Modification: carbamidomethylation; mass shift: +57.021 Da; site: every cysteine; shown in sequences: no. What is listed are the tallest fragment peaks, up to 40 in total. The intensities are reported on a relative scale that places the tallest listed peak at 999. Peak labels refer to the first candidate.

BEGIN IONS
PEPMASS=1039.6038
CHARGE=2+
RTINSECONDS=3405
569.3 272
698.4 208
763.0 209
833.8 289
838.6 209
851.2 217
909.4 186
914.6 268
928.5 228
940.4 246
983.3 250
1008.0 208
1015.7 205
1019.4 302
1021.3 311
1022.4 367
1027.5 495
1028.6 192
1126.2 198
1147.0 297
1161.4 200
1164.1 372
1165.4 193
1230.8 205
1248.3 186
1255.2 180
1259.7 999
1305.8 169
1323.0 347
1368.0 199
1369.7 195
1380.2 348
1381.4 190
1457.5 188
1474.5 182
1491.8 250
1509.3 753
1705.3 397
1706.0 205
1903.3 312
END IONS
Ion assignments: 569.3 = y5, 698.4 = y6 +E, 914.6 = y8 +TD, 1027.5 = y9 +L, 1369.7 = y13, 851.2 = b9, 1706.0 = b17, 1491.8 = b15-H2O, 1028.6 = y9 iso1
Peptide matches:
  NASLPILAASLLTDEPVVVR, probability 90%
PTMs: none
Formula: C93H160N24O29
Backbone bonds with an ion: 7 of 19
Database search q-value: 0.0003
Protein's organism: Akkermansia muciniphila

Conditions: The sample was prepared from Akkermansia muciniphila ATCC BAA-835. Conditions of this sample: strain: Muc T (ATCC BAA-835); material: cells; genotype: wild type; medium: basal medium with 0.5% purified mucin; time: 15 h. Digestion protease: trypsin. The spectra come from LTQ Orbitrap, and fragmentation was by CID. Low-resolution MS/MS; allow 0.5 m/z on fragment masses.